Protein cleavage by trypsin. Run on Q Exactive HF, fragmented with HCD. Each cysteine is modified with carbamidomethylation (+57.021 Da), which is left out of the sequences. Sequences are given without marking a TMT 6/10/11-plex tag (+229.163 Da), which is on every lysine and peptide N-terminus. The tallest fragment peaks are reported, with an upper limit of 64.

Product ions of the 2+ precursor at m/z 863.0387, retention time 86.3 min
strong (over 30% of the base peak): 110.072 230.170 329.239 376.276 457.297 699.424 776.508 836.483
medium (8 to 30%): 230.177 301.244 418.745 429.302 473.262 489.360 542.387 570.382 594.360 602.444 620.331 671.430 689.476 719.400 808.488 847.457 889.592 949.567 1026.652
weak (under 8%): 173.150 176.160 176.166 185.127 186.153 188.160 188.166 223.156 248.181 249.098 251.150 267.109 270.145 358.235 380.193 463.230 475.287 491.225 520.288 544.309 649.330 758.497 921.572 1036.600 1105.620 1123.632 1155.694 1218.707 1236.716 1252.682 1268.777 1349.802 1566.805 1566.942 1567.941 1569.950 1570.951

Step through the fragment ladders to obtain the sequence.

The neutral mass of the precursor (m/z 863.0387, 2+) is 1724.063 Da.

From a start of water plus a proton (19.018), the y ions read from the C-terminal end:
y1 376.276: +357.258 = K(+229.16)
y2 489.360: +113.084 = L/I
y3 602.444: +113.084 = L/I
y4 689.476: +87.032 = S
y5 776.508: +87.032 = S
y6 889.592: +113.084 = L/I
y7 1026.652: +137.060 = H
y8 1155.694: +129.042 = E
y9 1268.777: +113.083 = L/I
Mass difference, last y ion to MH+: 456.29 = maybe A + R, or L/I + N, or Q + V, after taking off the terminal +229.16; order not shown

b series, read from the N-terminus, beginning at a proton (1.007):
b1 329.239: +328.232 = V with the terminal +229.16
b2 457.297: +128.058 = Q
b3 570.382: +113.085 = L/I
b4 699.424: +129.042 = E
b5 836.483: +137.059 = H
b6 949.567: +113.084 = L/I
b7 1036.600: +87.033 = S
b8 1123.632: +87.032 = S
b9 1236.716: +113.084 = L/I
b10 1349.802: +113.086 = L/I
Spacing between the final b ion and MH+ minus water: 357.26 = K(+229.16)

VQIEHISSLIK is the matched peptide, and its calculated mass is 1724.060 Da. These steps cannot tell L from I.

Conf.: 99%
Marked peaks: 110.072 (imm. H), 223.156 (internal-HI-CO), 230.170 (whole tag), 249.098 (internal-EH-H2O), 251.150 (internal-HI), 267.109 (internal-EH), 301.244 (a1), 329.239 (b1), 376.276 (y1), 380.193 (internal-IEH), 418.745 (b5(2+)), 429.302 (a2), 457.297 (b2), 475.287 (b6(2+)), 489.360 (y2), 542.387 (a3), 570.382 (b3), 602.444 (y3), 671.430 (a4), 689.476 (y4), 699.424 (b4), 758.497 (y5-H2O), 776.508 (y5), 808.488 (a5), 836.483 (b5), 889.592 (y6), 921.572 (a6), 949.567 (b6), 1026.652 (y7), 1036.600 (b7), 1105.620 (b8-H2O), 1123.632 (b8), 1155.694 (y8), 1218.707 (b9-H2O), 1236.716 (b9), 1268.777 (y9), 1349.802 (b10)